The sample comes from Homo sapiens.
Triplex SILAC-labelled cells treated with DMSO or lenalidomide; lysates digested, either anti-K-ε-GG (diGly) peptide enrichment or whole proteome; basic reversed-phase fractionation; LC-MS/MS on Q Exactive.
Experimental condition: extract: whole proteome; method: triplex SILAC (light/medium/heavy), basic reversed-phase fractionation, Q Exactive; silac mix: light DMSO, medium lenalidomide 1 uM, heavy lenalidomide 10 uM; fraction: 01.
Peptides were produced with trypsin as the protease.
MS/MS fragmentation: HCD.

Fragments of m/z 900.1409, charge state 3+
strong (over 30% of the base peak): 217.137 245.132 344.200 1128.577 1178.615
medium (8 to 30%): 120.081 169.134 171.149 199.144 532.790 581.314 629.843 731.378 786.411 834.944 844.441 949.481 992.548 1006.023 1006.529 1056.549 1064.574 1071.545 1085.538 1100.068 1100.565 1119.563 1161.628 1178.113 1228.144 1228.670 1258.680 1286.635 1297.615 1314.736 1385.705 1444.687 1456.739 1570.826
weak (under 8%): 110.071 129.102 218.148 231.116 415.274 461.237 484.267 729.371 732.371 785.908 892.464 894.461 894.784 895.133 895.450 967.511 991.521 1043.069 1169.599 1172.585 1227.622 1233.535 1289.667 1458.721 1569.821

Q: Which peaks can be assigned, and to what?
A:
y_2	218.148
y_4	461.237
y_7	731.378
y_10	1071.545
y_11	1172.585
y_12	1286.635
y_13	1385.705
y_14	1456.739
y_15	1569.821
y_16(2+)	834.944
y_17(2+)	892.464
y_18(2+)	949.481
y_19(2+)	1006.023
y_20(2+)	1056.549
y_21(2+)	1100.068
y_22(2+)	1128.577
y_23(2+)	1178.113
b_2	245.132
b_3	344.200
y_1-H2O	129.102
y_22-H2O(2+)	1119.563
y_23-NH3(2+)	1169.599
a_2	217.137
parent-NH3(3+)	894.461
VV-CO internal	171.149
VV internal	199.144
MV internal	231.116
y_19(2+) 13C	1006.529
y_21(2+) 13C	1100.565
y_23(2+) 13C	1178.615
y_15 13C	1570.826

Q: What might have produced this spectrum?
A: {"IMVVGSTINDVLAVNTPKDAAQQDAK": "99%"}

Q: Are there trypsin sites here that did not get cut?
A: 1 missed, following K18.

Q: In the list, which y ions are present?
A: y2, y4, y7, y10, y11, y12, y13, y14, y15, y16, y17, y18, y19, y20, y21, y22 and y23.

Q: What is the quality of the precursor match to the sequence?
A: +0.1 ppm, based on a calculated m/z of 900.1409.